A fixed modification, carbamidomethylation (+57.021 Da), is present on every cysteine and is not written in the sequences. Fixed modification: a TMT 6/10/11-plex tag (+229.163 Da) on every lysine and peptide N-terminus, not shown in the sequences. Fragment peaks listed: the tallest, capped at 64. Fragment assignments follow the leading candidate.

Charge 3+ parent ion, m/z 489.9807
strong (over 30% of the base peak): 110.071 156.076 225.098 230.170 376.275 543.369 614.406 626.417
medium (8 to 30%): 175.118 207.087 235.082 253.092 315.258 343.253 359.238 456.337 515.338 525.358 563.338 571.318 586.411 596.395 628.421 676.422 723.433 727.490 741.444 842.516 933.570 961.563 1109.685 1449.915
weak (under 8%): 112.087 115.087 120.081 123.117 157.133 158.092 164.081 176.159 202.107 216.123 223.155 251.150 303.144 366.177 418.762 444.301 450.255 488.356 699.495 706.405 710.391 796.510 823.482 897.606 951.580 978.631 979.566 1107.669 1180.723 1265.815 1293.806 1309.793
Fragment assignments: {"immonium R-NH3": 112.087, "y1-NH3": 158.092, "y1": 175.118, "intact tag": 230.170, "y3": 359.238, "b2": 444.301, "b3": 515.338, "y5": 571.318, "b4": 628.421, "y6-NH3": 710.391, "y7-NH3": 823.482, "b6": 897.606, "b8": 1109.685, "b9": 1180.723, "a10": 1265.815, "b10": 1293.806}
Assignment: TLALIRPDALR, probability 70%; else LTALIRPDALR, probability 15%
Two adjacent residues could be the other way round.

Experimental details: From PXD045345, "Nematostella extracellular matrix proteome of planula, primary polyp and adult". The analysed material came from Nematostella vectensis. Sample conditions: material: decellularized mesoglea (extracellular matrix). Protease used: trypsin. Data acquired on Q Exactive.